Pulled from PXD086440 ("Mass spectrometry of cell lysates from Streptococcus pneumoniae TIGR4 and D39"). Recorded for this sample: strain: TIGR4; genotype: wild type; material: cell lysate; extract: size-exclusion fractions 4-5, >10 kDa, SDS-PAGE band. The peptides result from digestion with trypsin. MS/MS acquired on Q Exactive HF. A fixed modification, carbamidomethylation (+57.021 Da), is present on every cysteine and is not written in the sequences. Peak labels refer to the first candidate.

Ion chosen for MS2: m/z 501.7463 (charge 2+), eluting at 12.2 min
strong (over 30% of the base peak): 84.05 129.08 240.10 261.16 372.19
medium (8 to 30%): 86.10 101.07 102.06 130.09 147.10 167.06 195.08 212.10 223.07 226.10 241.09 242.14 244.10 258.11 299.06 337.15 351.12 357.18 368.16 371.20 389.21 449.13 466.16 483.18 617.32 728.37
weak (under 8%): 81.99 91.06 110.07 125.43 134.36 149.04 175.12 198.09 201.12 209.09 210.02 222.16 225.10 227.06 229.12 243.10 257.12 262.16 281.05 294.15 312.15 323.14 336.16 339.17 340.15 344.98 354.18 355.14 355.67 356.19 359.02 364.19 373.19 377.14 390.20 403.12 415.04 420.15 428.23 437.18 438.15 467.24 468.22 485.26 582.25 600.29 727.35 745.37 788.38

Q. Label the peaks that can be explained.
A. 86.10 = immonium L/I | 101.07 = immonium Q | 102.06 = a1 | 130.09 = y1-NH3 | 240.10 = b2-H2O | 258.11 = b2 | 261.16 = y2 | 356.19 = internal-LQN | 357.18 = internal-QDL | 364.19 = y6-H2O++ | 368.16 = b3-H2O | 371.20 = y3-H2O | 372.19 = y3-NH3 | 389.21 = y3 | 483.18 = b4-H2O | 600.29 = y5-NH3 | 617.32 = y5

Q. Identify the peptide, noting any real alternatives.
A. EQQDLQNK
ID confidence: 0.98

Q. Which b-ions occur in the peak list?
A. b2.

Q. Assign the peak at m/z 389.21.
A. That's y3 at m/z 389.21, in other words the last 3 residues (QNK), charge 1+.

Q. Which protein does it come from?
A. Pneumococcal surface protein A (pspA, A0A0H2UMZ8, Streptococcus pneumoniae), residues 143 to 150.